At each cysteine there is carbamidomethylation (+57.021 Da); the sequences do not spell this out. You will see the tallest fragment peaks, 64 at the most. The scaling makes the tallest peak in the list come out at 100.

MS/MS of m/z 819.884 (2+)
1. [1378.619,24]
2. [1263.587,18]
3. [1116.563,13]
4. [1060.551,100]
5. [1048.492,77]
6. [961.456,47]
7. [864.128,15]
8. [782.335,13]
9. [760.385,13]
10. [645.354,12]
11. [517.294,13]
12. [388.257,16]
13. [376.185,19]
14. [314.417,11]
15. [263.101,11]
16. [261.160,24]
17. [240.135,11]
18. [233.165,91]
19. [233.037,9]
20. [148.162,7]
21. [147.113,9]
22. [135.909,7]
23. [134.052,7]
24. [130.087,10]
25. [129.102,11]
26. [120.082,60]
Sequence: IFDSQSSNDQELQK (99%)
PTMs: none
Chemical formula: C68H107N19O28
Bond coverage: 9 of 13
Order taken from the database: I1-F2, S4-Q5, S7-N8, L12-Q13
Fragment annotation: 120.082: immonium F, 129.102: y_1-H2O, 130.087: y_1-NH3, 147.113: y_1, 233.165: a_2, 261.160: b_2, 263.101: internal FD, 376.185: b_3, 388.257: y_3, 517.294: y_4, 645.354: y_5, 760.385: y_6, 961.456: y_8, 1048.492: y_9, 1263.587: y_11, 1378.619: y_12

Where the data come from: The sample: organism: Helicobacter pylori. The digestion used trypsin.